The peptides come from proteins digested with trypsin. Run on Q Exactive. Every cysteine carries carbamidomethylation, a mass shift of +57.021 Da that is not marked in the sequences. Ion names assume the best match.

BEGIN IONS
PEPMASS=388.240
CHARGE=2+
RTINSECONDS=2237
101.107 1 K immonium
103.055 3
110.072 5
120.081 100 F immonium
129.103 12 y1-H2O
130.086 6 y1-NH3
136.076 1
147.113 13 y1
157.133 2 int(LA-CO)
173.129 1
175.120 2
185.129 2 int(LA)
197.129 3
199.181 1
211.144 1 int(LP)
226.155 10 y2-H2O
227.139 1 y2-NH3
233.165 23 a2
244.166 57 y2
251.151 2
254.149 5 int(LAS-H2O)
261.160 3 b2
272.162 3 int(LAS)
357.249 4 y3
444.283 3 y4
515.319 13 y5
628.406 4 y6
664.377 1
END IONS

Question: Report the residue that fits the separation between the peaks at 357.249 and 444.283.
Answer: The peaks are 87.034 apart, matching serine (S) with residue mass 87.032.

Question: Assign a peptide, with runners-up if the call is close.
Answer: FLASLPK
Probability correct: 99%